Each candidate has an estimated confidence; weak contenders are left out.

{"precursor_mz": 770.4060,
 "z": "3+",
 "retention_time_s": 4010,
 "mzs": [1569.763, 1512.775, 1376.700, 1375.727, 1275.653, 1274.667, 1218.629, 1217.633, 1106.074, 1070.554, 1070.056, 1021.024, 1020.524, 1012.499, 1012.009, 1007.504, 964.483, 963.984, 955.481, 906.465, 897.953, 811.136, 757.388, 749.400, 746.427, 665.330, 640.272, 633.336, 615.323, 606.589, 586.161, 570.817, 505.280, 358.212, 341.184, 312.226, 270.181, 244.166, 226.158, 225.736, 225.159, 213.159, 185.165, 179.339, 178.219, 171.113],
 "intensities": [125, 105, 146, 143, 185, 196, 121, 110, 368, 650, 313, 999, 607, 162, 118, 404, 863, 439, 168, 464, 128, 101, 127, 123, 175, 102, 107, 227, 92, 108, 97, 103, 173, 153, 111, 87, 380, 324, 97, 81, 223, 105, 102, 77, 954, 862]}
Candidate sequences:
1. VAVLDGK[GG]HTGPITC[Carbamidomethyl]LQFNPK (99%)
PTMs: a diglycine remnant of ubiquitin on K7 and carbamidomethylation on C14; Cleavages seen: 14 of 19; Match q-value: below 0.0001; Protein: WD repeat-containing protein 82 (WDR82, Q6UXN9); Stretches of unproven order: V1-A2, D5-K7, P11-I12, P19-K20
Peak annotations:
244.166  y2
358.212  y3
505.280  y4
633.336  y5
746.427  y6
906.465  y7
1007.504  y8
1217.633  y10
1274.667  y11
1375.727  y12
1512.775  y13
963.984  y16++
1020.524  y17++
1070.056  y18++
171.113  b2
270.181  b3
226.158  y2-H2O
341.184  y3-NH3
897.953  y15-NH3++
955.481  y16-NH3++
1012.009  y17-NH3++
185.165  int. VL-CO
213.159  int. VL
964.483  y16++ isotope
1021.024  y17++ isotope
1070.554  y18++ isotope
1218.629  y10 isotope

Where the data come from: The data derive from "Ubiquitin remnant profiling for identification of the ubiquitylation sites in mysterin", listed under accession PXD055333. The sample comes from Homo sapiens. Conditions of this sample: strain: HEK293T; material: cells; genotype: mysterin wild type overexpression; extract: K-ε-GG ubiquitin remnant peptide enrichment. The sample was digested using trypsin. Mass spectrometer Orbitrap Fusion Lumos, fragmentation HCD.